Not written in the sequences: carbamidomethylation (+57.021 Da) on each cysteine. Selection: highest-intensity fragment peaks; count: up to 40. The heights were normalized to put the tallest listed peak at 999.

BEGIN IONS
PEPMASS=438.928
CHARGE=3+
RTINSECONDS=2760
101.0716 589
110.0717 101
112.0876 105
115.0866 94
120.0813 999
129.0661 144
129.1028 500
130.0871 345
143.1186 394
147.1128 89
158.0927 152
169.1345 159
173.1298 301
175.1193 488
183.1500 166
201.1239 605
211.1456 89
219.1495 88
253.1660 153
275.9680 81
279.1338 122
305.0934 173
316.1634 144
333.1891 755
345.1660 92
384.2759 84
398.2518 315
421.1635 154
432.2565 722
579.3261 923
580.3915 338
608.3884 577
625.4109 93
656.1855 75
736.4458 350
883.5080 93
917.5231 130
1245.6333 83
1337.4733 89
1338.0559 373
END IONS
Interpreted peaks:
- a2, 101.0716
- R-NH3 immonium, 112.0876
- F immonium, 120.0813
- b2, 129.0661
- y1-NH3, 158.0927
- y1, 175.1193
- internal-PL-CO, 183.1500
- internal-PL, 211.1456
- y3-NH3, 316.1634
- y3, 333.1891
- b4, 398.2518
- y4, 432.2565
- y5, 579.3261
- a6, 580.3915
- b6, 608.3884
- b7, 736.4458
- b8, 883.5080
- y8, 917.5231
Top hit: GALRPLQFVSAR
Assignment confidence: 0.99
Formula: C59H99N19O15
Monoisotopic mass: 1313.7568 Da
Intensity explained: 62%
From protein: 40S ribosomal protein S7 (SMACR_06672, A0A8S8ZP33)
Species: Sordaria macrospora
Residues whose order the peaks leave open: G1-A2, L3-R4, P5-L6, S10-A11

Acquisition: Organism: Sordaria macrospora. Sample details: genotype: wild type; medium: SWG medium. The peptides come from proteins digested with trypsin. The measurements used Q Exactive HF as the mass spectrometer and HCD for fragmentation.